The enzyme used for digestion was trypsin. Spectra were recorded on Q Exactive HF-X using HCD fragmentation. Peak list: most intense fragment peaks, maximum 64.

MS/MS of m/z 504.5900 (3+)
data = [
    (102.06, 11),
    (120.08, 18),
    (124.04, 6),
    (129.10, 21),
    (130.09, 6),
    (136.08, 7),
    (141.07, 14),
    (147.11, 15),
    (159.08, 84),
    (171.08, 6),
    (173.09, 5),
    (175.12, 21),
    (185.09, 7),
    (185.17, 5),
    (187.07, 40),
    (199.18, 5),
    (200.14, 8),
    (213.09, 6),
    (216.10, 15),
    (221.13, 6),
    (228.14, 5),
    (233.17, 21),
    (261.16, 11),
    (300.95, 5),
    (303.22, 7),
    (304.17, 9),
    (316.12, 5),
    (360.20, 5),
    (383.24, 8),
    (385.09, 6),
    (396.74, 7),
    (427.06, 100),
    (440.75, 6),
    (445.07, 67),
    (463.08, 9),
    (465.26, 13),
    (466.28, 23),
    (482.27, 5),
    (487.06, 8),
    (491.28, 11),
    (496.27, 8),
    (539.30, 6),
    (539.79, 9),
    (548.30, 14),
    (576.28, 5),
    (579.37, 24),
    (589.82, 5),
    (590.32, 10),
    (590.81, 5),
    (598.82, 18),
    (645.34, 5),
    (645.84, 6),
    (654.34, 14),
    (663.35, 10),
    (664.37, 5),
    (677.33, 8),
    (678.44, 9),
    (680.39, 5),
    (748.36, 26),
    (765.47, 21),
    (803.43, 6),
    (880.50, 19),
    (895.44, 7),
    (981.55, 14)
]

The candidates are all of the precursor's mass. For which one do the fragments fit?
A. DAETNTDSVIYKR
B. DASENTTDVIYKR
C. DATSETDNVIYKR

DAETNTDSVIYKR (A).

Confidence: very high, 99%
Fragment matches:
175.12: y1
303.22: y2
466.28: y3
579.37: y4
678.44: y5
765.47: y6
383.24: y6++
880.50: y7
440.75: y7++
981.55: y8
491.28: y8++
548.30: y9++
598.82: y10++
663.35: y11++
187.07: b2
316.12: b3
482.27: y8-H2O++
539.30: y9-H2O++
539.79: y9-NH3++
589.82: y10-H2O++
654.34: y11-H2O++
159.08: a2
216.10: internal-TN
102.06: imm E
136.08: imm Y